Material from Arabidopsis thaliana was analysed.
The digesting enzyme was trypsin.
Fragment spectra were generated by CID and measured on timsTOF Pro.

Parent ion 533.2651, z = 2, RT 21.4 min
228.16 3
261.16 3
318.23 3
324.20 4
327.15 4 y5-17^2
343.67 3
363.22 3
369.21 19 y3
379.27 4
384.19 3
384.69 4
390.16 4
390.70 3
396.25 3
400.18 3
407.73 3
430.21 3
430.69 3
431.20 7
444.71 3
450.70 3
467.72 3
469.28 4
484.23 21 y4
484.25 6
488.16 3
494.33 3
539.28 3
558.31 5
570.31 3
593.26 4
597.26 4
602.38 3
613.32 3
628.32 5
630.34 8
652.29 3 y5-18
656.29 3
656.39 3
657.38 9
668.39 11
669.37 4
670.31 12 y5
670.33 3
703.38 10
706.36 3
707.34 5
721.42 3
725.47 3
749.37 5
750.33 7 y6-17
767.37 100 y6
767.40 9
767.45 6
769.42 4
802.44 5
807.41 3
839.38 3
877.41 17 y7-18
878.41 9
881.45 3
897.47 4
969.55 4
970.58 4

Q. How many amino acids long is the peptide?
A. A total of 9 residues.

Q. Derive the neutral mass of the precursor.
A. Mass (neutral) 1064.516 Da, computed as (m/z − 1.00728) × 2.

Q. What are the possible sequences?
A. GLQPWDGHR
Posterior probability: 95%
Could also be: none in contention

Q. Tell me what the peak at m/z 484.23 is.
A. Identity of m/z 484.23: y4 - the last 4 residues (DGHR), charge 1+.

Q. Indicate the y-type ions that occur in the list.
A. y3, y4, y5 and y6.